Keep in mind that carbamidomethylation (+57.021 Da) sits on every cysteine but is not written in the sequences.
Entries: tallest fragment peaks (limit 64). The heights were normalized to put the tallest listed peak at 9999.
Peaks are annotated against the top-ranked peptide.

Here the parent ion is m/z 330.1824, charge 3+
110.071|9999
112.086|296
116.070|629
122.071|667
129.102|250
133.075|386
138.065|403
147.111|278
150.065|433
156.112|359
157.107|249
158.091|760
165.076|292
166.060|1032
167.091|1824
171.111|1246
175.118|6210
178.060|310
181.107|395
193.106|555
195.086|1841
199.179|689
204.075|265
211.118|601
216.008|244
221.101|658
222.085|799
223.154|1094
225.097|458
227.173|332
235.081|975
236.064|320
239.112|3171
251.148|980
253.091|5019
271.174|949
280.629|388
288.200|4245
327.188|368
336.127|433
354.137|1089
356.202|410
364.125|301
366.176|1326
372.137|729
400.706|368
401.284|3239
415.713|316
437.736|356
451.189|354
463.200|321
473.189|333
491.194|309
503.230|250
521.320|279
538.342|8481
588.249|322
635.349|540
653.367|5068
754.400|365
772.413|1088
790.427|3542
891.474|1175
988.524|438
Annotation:
ion	m/z
imm(H)	110.071
imm(R-NH3)	112.086
y1-H2O	157.107
y1-NH3	158.091
a2	171.111
y1	175.118
II-CO internal	199.179
TH-CO internal	211.118
TH-H2O internal	221.101
HI-CO internal	223.154
HD-CO internal	225.097
II internal	227.173
TH internal	239.112
HI internal	251.148
HD internal	253.091
y2-NH3	271.174
y2	288.200
y5++	327.188
THD-H2O internal	336.127
THD internal	354.137
DHI internal	366.176
y3	401.284
b4	451.189
THDH internal	491.194
HDHI internal	503.230
y4-NH3	521.320
y4	538.342
b5	588.249
y5	653.367
y6-H2O	772.413
y6	790.427
y7	891.474
parent	988.524
Matches:
* PTHDHIIR, 99%
Modified residues: none | Chemical formula: C43H69N15O12 | Share of listed intensity explained: 80% | Bonds covered: 7 of 7 | Neutral mass: 987.525 Da | Residues whose order the peaks leave open: none

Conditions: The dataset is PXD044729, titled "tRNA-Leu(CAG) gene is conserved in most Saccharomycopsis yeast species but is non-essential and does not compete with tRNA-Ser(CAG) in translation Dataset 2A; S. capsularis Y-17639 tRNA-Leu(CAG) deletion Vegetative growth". Biological source: Saccharomycopsis capsularis. Experimental condition: strain: NRRL Y-17639; genotype: tRNA-Leu(CAG) deletion; material: cells; medium: YPD agar; time: 3 days vegetative growth. Proteolysis was carried out with trypsin. Instrument: Q Exactive. Fragments with a clear isotope pattern were recalculated as singly charged ions.